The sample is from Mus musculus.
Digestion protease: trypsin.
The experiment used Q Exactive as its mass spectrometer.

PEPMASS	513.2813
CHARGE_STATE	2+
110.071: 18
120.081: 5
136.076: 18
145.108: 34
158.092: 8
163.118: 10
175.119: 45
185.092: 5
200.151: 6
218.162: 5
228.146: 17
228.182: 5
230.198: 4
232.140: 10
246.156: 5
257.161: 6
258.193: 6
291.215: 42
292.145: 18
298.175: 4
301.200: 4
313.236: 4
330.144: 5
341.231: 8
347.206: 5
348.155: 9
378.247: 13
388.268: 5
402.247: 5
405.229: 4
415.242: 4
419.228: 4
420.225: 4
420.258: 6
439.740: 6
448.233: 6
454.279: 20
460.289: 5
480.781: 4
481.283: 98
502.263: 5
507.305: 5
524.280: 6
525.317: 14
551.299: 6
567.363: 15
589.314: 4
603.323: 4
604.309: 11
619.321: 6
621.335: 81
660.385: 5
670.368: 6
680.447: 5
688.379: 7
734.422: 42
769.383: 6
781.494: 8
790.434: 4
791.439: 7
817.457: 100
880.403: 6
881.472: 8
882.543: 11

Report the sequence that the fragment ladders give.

Precursor neutral mass is 1024.548 Da (m/z 513.2813, charge state 2+).

The y ladder begins at 19.018 (water plus a proton) and is read from the C-terminus:
y1 175.119: +156.101 = R
y? 524.280: +349.161 = maybe W + Y; order not shown
y? 621.335: +97.055 = P
y? 734.422: +113.087 = L/I
Going from the last y ion to the whole peptide (MH+): 291.13 = M(+15.99) with the terminal +144.10

Stepping through the b ions from the N-terminus, beginning from a proton (1.007):
b1 292.145: +291.138 = M(+15.99) with the terminal +144.10
b2 405.229: +113.084 = L/I
b4 589.314: +184.085 = maybe P + S; order not shown
Remainder from the last b ion to MH+ minus water: 418.23 = an open gap

Given the precursor mass, the b ion at 589.314 and the y ion at 524.280 break bonds that are 87.03 apart: S
Given the precursor mass, the b ion at 589.314 and the y ion at 175.119 break bonds that are 262.13 apart: maybe V + Y; order not shown

These steps get as far as (+144.10)-M(+15.99)LPS<gap 262.13>R, leaving the gaps open. Each L may be isoleucine.

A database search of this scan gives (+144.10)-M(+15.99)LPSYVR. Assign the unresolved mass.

262.13 = YV (calculated 262.132)
Peptide mass: 1024.550 Da (calculated).

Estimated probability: 99%
Assigned peaks: 481.283 parent-CH4SO^2, 621.335 y5, 175.119 y1, 734.422 y6, 145.108 tag ion, 136.076 imm(Y), 292.145 b1, 525.317 b4-CH4SO, 604.309 y5-NH3, 348.155 internal PSY, 158.092 y1-NH3, 341.231 b2-CH4SO, 688.379 b5-CH4SO, 524.280 y4, 257.161 y2-NH3, 330.144 internal PSY-H2O, 298.175 internal LPS, 405.229 b2, 589.314 b4, 420.225 y3-NH3, 603.323 y5-H2O